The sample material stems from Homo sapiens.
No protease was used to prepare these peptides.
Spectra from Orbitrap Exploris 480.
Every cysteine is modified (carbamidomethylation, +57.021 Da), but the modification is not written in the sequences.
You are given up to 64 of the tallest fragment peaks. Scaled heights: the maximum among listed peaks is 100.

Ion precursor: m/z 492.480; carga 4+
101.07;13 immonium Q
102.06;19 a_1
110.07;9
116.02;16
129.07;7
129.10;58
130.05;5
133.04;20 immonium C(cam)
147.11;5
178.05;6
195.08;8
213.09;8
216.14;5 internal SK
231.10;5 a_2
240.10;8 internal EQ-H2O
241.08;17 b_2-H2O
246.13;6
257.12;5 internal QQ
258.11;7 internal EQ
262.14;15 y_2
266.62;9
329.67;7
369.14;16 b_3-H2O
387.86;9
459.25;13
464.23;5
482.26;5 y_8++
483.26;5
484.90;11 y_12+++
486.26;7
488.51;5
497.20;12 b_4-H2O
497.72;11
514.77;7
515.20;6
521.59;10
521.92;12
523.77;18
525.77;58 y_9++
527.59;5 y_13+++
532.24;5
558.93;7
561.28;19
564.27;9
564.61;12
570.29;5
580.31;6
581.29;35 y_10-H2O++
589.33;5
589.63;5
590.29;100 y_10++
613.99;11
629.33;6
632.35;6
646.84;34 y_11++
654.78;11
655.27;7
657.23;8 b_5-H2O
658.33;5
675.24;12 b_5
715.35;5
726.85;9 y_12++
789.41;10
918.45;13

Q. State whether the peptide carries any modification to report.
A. None to report.

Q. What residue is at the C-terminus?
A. Aspartate [D].

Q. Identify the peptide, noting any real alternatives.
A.
1. EEQQCLESCRGISKKD (confidence 99%)

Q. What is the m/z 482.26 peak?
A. The ion observed at m/z 482.26 is y_8++. It represents the last 8 residues (CRGISKKD), charge 2+.

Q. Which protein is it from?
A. Kunitz-type protease inhibitor 1 (SPINT1, O43278), residues 433 to 448.